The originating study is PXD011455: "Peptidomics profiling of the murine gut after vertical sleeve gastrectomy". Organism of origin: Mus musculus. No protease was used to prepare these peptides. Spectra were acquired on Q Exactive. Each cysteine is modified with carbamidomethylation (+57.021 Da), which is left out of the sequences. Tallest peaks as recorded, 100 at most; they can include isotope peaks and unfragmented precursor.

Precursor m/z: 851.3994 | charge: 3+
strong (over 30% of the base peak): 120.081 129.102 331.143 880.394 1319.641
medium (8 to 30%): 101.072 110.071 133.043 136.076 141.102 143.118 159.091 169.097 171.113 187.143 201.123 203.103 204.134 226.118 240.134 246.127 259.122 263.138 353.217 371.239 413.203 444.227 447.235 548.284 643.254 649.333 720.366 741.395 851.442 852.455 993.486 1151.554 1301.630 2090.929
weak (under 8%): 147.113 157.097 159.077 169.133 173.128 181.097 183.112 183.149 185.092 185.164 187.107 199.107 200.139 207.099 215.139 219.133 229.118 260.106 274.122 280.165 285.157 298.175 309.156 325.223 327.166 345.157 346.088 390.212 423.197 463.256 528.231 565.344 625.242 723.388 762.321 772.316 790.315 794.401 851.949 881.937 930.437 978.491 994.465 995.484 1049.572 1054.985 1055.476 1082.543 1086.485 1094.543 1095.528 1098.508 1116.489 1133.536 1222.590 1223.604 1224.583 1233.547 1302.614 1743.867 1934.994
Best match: AVCLPTVDDDFPAGTLCATTGWGK - 99%
PTMs: only the fixed ones
Error: +1.6 ppm
Matched intensity: 73%
Protein: Chymotrypsinogen B (Ctrb1, Q9CR35)
Measured neutral mass: 2551.176 Da
Ion assignments: 1319.641 (y13); 120.081 (imm(F)); 129.102 (y1-H2O); 880.394 (y8); 331.143 (b3); 159.091 (imm(W)); 133.043 (imm(C(cam))); 643.254 (int. PTVDDD); 204.134 (y2); 1301.630 (y13-H2O); 720.366 (y7); 2090.929 (y20-H2O); 1151.554 (y11); 548.284 (y5); 649.333 (y6); 444.227 (b4); 447.235 (y4); 171.113 (b2); 143.118 (a2); 169.097 (int. PA); 246.127 (int. CL-CO); 141.102 (int. PA-CO); 203.103 (int. TT); 993.486 (y9); 187.143 (int. TL-CO); 741.395 (b7); 201.123 (int. TV); 226.118 (int. PAG); 413.203 (int. PTVD); 528.231 (int. PTVDD); 274.122 (int. CL); 199.107 (int. PT); 390.212 (y3); 215.139 (int. TL); 1222.590 (y12); 1302.614 (y13-NH3); 723.388 (b7-H2O); 173.128 (int. TV-CO); 1233.547 (b11); 1133.536 (y11-H2O); 327.166 (int. PAGT); 260.106 (int. VC); 1223.604 (y12 isotope); 185.092 (int. TT-H2O); 1054.985 (y20^2+); 183.112 (int. TV-H2O); 346.088 (int. DDD); 181.097 (int. PT-H2O); 159.077 (int. GT); 187.107 (y2-NH3); 147.113 (y1); 345.157 (int. LCA); 1086.485 (b10); 280.165 (int. PTV-H2O); 298.175 (int. PTV)